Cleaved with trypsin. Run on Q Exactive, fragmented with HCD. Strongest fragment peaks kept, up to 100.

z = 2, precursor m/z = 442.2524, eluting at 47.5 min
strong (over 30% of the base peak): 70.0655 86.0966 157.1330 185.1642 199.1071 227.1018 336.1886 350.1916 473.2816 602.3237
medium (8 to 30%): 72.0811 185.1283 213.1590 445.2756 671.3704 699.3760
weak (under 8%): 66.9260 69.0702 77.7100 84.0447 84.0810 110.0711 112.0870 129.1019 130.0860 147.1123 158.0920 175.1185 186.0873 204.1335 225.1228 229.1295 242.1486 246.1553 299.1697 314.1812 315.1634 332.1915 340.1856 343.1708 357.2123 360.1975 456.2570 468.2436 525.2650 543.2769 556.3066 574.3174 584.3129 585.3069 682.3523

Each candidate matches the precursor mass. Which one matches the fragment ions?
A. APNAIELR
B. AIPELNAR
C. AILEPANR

Answer: B
Matched b and y ions stand at 1 for A, 8 for B and 6 for C.

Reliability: very strong, 99%
Ions assigned:
175.1185 y1
246.1553 y2
360.1975 y3
473.2816 y4
602.3237 y5
699.3760 y6
350.1916 y6^2+
185.1283 b2
158.0920 y1-NH3
229.1295 y2-NH3
343.1708 y3-NH3
456.2570 y4-NH3
584.3129 y5-H2O
682.3523 y6-NH3
157.1330 a2
186.0873 int. NA
199.1071 int. PE-CO
227.1018 int. PE
299.1697 int. LNA
340.1856 int. IPE
525.2650 int. PELNA
70.0655 imm P
84.0447 imm E-H2O
86.0966 imm L/I
112.0870 imm R-NH3